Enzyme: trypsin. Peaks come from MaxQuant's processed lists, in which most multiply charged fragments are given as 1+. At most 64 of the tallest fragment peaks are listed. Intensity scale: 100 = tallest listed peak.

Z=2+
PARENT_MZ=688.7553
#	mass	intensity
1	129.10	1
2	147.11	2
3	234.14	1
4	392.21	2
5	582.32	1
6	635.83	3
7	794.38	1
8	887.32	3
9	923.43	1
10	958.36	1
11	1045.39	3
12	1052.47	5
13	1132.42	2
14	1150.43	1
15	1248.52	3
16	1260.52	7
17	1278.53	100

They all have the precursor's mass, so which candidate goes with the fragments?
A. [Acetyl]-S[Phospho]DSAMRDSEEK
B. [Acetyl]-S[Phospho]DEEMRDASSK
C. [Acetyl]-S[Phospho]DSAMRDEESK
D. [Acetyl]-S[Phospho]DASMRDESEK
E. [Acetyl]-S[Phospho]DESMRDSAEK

B = [Acetyl]-S[Phospho]DEEMRDASSK. Matched ions (b and y): 2 for A, 6 for B, 3 for C, 2 for D and 3 for E.

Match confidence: 0.99
Fragment assignments: 147.11 is y1, 234.14 is y2, 392.21 is y4, 794.38 is y7, 923.43 is y8, 1052.47 is y9, 129.10 is y1-H2O, 887.32 is b7-H3PO4, 958.36 is b8-H3PO4, 1045.39 is b9-H3PO4, 1132.42 is b10-H3PO4